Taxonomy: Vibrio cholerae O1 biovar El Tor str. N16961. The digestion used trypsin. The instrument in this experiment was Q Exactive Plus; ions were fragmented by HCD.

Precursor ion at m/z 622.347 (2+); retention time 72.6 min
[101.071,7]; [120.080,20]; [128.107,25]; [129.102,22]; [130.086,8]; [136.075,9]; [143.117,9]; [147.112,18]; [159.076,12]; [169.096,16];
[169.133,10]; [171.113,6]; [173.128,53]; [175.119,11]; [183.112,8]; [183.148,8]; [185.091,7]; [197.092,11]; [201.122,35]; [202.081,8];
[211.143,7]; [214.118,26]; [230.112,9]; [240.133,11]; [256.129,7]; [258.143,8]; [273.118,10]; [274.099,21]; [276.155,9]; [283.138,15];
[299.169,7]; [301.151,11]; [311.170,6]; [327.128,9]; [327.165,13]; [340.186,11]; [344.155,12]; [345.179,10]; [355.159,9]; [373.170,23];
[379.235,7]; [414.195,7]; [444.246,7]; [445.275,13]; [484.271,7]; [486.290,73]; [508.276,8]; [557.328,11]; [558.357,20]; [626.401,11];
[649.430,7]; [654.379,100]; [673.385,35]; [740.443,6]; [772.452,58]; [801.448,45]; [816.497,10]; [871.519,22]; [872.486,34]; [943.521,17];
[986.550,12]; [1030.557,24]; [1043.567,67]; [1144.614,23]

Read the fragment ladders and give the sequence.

The precursor ion at m/z 622.347 carries charge 2+, so its neutral mass is 1242.679 Da.

For the y series, read from the C-terminus and start from water plus a proton (19.018):
y1 147.112: +128.094 = K
y? 445.275: +298.163 = residues not identified by this step
y? 558.357: +113.082 = L/I
y? 673.385: +115.028 = D
y? 772.452: +99.067 = V
y? 871.519: +99.067 = V
y? 986.550: +115.031 = D
y? 1043.567: +57.017 = G
y? 1144.614: +101.047 = T
Going from the last y ion to the whole peptide (MH+): 99.07 = V

From a start of one proton (1.007), the b ions read from the N-terminal end:
b2 201.122: +200.115 = tentatively L/I + S, or T + V, order unknown
b3 258.143: +57.021 = G
b4 373.170: +115.027 = D

So far the sequence reads VTGDVVDL[gap 298.163]K, with masses in place of the unread parts. Leu and Ile weigh the same, so both are written L.

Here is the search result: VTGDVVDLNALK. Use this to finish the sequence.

NAL weighs 298.164, for the gap of 298.163.
Peptide mass: 1242.682 Da (calculated).

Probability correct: 99%
Marked peaks: y1+ 147.112 | y4+ 445.275 | y5+ 558.357 | y6+ 673.385 | y7+ 772.452 | y8+ 871.519 | y9+ 986.550 | y10+ 1043.567 | y11+ 1144.614 | b2+ 201.122 | b3+ 258.143 | b4+ 373.170 | y1-H2O+ 129.102 | y1-NH3+ 130.086 | b2-H2O+ 183.112 | b3-H2O+ 240.133 | b4-H2O+ 355.159 | a2+ 173.128 | internal LNA 299.169 | internal DLNA 414.195